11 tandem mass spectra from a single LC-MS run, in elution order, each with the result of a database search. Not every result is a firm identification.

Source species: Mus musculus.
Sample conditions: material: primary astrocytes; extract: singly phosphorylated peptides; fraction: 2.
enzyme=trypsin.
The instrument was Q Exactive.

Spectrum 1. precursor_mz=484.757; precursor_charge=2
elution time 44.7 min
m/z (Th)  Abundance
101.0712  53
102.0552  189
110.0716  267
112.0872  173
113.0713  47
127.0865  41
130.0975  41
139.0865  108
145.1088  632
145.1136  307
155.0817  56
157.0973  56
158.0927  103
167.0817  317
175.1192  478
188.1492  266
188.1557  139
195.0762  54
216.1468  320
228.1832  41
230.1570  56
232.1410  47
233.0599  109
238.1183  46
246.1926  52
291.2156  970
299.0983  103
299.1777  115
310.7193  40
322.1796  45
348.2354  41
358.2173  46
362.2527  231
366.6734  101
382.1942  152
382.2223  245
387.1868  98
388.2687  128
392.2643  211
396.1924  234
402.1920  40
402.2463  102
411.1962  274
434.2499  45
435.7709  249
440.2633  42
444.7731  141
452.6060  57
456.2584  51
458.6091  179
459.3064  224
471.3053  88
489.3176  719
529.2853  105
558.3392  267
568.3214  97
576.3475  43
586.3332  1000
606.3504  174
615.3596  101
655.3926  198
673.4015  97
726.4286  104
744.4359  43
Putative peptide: (+144.10)-ALS(+79.97)AVAGR
Estimated probability: 65%
Measured neutral mass: 967.499 Da
Labelled peaks:
112.09,imm(R-NH3)
145.11,intact tag
158.09,y1-NH3
175.12,y1
188.15,a1
216.15,b1
232.14,y2
402.25,y4
435.77,p-H3PO4(2+)
456.26,y5-NH3
655.39,y7-H3PO4

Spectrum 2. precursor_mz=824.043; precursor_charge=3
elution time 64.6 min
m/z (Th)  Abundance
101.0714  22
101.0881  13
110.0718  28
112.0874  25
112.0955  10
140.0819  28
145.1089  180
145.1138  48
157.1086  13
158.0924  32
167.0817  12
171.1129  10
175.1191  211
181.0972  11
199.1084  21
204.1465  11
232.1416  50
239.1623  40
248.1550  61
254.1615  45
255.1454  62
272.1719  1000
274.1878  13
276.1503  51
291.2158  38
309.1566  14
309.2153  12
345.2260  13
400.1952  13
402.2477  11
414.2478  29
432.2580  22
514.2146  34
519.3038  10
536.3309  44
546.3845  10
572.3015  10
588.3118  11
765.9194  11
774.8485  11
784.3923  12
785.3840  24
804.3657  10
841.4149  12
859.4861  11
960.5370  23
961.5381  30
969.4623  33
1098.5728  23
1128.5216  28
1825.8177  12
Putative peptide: (+144.10)-MPTQSDEEK(+144.10)S(+79.97)PSPTAEDPR
Estimated probability: 75%
Measured neutral mass: 2469.107 Da
Labelled peaks:
101.07,imm(Q)
112.09,imm(R-NH3)
145.11,intact tag
157.11,y1-H2O
158.09,y1-NH3
171.11,int. PT-CO
175.12,y1
181.10,int. PT-H2O
199.11,int. PT
248.16,a1
254.16,y2-H2O
255.15,y2-NH3
272.17,y2
276.15,b1
402.25,int. EK(+144.10)
514.21,int. PTAED
785.38,y7
804.37,b6
969.46,y9

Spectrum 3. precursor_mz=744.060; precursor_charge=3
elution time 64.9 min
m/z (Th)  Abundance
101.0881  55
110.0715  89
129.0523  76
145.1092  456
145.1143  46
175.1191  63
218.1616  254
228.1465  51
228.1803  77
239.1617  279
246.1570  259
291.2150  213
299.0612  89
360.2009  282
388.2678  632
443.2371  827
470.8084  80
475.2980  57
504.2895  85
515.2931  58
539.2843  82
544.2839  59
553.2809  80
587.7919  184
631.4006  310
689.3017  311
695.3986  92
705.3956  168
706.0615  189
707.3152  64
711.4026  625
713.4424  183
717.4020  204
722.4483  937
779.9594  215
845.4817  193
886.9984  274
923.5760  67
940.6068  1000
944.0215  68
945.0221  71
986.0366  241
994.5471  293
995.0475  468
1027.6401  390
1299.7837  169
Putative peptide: no reliable match
Measured neutral mass: 2229.158 Da

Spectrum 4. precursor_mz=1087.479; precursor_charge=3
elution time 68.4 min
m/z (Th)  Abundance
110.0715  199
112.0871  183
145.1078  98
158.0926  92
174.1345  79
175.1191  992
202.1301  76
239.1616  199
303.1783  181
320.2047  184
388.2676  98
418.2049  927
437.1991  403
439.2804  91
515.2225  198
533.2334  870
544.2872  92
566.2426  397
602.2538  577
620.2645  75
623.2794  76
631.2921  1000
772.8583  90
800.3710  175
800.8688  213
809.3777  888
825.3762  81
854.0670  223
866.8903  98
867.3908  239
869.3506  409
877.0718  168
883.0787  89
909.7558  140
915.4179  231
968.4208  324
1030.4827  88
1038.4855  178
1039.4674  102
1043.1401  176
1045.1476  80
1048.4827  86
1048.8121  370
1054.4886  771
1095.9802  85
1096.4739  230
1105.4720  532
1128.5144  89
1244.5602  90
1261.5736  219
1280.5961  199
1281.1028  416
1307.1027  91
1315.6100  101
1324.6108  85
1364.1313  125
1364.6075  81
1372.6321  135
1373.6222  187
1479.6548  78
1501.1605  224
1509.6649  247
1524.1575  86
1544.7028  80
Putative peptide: unidentified
Measured neutral mass: 3259.415 Da

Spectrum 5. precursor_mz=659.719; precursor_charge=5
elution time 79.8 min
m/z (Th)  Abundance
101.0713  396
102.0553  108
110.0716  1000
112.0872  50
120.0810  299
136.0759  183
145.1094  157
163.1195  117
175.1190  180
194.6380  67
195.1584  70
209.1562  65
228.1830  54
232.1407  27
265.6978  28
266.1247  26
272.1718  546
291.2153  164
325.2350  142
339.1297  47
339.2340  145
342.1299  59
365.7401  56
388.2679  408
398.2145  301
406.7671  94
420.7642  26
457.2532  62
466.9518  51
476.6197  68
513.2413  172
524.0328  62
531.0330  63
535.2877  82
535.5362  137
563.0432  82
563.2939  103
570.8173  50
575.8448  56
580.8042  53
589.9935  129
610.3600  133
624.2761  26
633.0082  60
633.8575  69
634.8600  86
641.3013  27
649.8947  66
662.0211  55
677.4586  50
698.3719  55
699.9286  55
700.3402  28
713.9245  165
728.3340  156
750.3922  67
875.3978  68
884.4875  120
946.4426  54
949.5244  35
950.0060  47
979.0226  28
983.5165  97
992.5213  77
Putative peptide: no peptide assigned
Measured neutral mass: 3293.559 Da

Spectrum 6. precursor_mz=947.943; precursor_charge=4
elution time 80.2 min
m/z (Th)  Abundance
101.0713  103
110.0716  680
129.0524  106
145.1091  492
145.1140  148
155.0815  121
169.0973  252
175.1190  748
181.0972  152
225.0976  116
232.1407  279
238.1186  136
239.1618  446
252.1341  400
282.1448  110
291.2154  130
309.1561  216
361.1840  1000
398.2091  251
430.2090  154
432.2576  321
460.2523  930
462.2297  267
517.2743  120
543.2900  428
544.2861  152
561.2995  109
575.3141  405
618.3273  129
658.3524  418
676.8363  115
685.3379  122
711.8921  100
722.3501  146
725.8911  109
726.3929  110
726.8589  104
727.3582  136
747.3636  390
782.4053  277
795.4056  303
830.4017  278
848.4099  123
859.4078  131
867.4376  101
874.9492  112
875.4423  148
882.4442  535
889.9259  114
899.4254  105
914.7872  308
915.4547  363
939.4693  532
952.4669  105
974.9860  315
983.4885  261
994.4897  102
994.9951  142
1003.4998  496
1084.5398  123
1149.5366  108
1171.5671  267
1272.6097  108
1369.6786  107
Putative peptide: no reliable match
Measured neutral mass: 3787.743 Da

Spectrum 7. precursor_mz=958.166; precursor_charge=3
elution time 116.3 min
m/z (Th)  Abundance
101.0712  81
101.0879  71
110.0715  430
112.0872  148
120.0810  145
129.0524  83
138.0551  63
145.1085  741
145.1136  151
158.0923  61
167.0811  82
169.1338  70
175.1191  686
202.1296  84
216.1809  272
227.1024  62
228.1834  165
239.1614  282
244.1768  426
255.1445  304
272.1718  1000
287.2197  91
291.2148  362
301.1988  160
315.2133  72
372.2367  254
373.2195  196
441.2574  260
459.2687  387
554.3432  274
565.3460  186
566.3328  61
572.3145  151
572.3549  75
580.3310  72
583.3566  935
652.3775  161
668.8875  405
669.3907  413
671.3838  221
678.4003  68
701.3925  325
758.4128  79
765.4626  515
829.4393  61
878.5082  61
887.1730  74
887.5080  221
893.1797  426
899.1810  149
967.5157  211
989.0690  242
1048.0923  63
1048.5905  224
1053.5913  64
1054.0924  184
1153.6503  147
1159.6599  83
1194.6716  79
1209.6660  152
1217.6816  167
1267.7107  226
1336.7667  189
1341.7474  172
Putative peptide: not identified
Measured neutral mass: 2871.476 Da

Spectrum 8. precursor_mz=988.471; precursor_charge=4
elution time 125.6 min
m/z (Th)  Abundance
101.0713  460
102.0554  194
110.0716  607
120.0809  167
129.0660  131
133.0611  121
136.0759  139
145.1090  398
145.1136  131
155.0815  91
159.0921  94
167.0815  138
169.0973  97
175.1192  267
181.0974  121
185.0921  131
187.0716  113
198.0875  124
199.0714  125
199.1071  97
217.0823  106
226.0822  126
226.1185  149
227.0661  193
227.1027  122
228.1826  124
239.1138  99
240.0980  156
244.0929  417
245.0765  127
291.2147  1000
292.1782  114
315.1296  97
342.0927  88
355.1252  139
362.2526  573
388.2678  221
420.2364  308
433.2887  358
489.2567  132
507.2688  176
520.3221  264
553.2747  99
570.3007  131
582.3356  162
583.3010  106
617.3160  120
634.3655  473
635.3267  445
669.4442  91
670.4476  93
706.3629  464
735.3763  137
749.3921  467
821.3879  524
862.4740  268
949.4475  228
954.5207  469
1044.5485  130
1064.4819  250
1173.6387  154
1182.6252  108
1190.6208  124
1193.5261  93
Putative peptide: unidentified
Measured neutral mass: 3949.855 Da

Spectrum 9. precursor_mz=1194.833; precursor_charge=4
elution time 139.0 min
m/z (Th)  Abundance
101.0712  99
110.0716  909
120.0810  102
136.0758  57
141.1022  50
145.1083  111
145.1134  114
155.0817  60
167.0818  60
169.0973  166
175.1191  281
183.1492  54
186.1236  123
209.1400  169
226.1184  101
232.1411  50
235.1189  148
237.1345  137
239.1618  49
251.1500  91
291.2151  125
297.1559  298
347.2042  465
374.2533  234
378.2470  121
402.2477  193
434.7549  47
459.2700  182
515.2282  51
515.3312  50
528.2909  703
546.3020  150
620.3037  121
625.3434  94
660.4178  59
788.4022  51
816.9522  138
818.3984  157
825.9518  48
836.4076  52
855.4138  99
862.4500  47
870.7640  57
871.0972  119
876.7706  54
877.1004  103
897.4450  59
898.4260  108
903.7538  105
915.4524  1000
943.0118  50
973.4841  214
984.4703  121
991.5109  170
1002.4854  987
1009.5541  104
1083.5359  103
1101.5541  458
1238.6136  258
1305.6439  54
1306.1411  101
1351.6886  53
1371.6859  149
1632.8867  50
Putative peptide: unknown
Measured neutral mass: 4775.303 Da

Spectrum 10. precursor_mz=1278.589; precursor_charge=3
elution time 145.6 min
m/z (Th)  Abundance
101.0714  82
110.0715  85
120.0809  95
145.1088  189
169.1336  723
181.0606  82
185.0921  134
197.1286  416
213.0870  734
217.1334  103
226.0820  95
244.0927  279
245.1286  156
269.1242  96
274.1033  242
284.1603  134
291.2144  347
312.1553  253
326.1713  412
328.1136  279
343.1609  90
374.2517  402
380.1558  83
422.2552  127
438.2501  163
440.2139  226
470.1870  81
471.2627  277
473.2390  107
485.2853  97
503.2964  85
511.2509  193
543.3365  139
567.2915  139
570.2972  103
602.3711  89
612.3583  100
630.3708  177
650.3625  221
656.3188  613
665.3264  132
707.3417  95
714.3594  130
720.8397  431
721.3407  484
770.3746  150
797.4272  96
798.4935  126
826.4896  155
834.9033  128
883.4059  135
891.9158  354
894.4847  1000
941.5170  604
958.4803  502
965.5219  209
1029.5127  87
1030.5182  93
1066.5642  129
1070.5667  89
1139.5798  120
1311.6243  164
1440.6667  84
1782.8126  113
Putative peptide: no confident match
Measured neutral mass: 3832.745 Da

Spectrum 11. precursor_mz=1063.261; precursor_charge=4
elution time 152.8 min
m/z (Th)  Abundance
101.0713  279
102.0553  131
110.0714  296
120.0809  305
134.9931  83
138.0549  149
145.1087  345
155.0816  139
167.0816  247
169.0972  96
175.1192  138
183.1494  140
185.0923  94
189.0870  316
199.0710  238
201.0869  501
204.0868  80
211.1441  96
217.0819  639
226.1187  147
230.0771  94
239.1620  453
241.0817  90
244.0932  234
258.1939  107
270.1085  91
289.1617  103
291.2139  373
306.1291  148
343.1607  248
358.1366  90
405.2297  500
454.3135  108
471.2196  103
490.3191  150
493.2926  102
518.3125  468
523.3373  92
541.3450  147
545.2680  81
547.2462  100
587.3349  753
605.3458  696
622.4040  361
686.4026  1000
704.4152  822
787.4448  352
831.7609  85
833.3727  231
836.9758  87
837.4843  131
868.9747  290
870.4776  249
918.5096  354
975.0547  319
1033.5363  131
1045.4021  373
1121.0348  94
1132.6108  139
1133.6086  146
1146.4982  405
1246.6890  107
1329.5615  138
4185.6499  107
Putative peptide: none found
Measured neutral mass: 4249.015 Da